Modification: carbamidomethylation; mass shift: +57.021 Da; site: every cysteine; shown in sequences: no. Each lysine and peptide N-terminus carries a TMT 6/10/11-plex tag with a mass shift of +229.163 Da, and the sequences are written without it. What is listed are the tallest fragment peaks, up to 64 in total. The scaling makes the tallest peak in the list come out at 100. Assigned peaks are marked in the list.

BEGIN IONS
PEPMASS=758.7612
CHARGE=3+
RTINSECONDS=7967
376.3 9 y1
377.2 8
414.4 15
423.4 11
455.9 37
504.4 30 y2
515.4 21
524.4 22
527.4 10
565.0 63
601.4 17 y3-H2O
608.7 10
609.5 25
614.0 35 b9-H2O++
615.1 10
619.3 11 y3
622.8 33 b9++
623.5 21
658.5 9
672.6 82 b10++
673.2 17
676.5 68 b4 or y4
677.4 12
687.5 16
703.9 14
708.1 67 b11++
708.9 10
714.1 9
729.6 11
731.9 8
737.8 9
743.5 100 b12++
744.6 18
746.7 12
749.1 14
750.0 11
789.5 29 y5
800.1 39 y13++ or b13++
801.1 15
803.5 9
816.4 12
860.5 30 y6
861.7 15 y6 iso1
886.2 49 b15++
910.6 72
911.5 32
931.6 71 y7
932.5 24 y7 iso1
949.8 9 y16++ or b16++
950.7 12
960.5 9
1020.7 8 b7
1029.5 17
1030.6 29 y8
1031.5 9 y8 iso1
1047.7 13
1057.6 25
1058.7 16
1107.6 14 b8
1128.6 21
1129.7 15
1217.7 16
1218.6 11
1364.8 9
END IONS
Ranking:
1. FISVACISHVAAIGDQK - 0.99
Mods: only the fixed ones
Chemical formula: C96[13C]8H170N24[15N]2O28S
Precursor mass error: +0.4 ppm
Matched intensity: 52%
Cleavages seen: 9 of 16
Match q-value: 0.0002
Protein: Arf-GAP with Rho-GAP domain, ANK repeat and PH domain-containing protein 1 (ARAP1, Q96P48)
Organism: Homo sapiens

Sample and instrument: Source organism: Homo sapiens. The study used BioID2 proximity labeling in intact cells to find proteins that selectively interact with the GTP-bound (active) form of Gαi1. Biotinylated proteins from cells expressing BioID2-tagged Gαi1 constructs, including a constitutively active mutant, were compared by TMT 10-plex quantitative proteomics. All conditions are multiplexed in one pooled, fractionated sample. Peptides were produced with trypsin as the protease. Peptides were fragmented with CID and the spectra were recorded on Orbitrap Fusion. Fragments were measured at unit resolution, so match them within 0.5 m/z.